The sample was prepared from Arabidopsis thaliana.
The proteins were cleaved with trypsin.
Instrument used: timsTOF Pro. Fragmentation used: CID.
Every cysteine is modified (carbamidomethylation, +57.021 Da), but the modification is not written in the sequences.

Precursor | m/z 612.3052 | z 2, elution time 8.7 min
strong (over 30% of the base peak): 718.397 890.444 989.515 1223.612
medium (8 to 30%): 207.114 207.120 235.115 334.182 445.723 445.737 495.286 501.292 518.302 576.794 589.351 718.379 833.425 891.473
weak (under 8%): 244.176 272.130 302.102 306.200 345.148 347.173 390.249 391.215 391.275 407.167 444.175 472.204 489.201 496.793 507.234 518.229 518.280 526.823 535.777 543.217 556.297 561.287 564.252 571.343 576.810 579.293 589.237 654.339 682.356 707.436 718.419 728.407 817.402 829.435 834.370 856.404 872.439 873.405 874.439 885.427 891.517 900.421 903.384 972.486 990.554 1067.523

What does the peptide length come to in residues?
The peptide is 11 residues long.

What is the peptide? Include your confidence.
AYVGDEAQSKR, 99%

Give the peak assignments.
1223.612 = parent+, 989.515 = y9+, 890.444 = y8+, 589.351 = y5+, 718.379 = y6+, 207.114 = a2+, 445.723 = y8++, 235.115 = b2+, 576.794 = y10++, 833.425 = y7+, 518.302 = y4+, 334.182 = b3+, 501.292 = y4-NH3+, 873.405 = y8-NH3+, 302.102 = internal GDE, 390.249 = y3+, 903.384 = b9-H2O+, 571.343 = y5-H2O+, 834.370 = b8+, 872.439 = y8-H2O+, 444.175 = internal DEAQ, 972.486 = y9-NH3+

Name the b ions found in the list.
b2, b3 and b8.

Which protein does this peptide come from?
Actin-7 (ACT7, P53492), residues 54 to 64; the same sequence is also encoded elsewhere (other genes: 14).